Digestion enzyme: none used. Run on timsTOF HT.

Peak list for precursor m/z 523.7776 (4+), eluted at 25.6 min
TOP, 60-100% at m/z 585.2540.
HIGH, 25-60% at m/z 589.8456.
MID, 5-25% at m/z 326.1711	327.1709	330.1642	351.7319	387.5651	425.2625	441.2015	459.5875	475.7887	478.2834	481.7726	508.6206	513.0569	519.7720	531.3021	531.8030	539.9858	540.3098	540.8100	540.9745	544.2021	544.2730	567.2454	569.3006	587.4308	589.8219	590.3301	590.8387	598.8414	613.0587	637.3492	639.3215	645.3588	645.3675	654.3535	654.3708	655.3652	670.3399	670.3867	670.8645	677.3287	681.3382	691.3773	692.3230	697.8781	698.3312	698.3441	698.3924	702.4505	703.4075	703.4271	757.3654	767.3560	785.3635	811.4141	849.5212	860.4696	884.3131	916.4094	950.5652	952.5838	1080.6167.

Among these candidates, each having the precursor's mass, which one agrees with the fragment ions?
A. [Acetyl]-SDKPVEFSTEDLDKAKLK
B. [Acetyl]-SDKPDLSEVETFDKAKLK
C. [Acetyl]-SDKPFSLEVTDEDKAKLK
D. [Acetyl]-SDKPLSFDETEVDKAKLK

B, sequence [Acetyl]-SDKPDLSEVETFDKAKLK.

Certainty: confident
Fragment assignments: 326.1711 int. PDL, 330.1642 int. LSE, 351.7319 y6++, 425.2625 y7++, 475.7887 y8++, 531.3021 y9-H2O++, 531.8030 y9-NH3++, 540.3098 y9++, 540.8100 y9++ M+1, 567.2454 b5-H2O, 585.2540 b5, 587.4308 y5, 589.8456 y10++, 645.3588 y11-H2O++, 654.3708 y11++, 670.3399 a6, 697.8781 y12++, 698.3312 b6, 702.4505 y6, 767.3560 b7-H2O, 785.3635 b7, 849.5212 y7, 860.4696 y15++, 950.5652 y8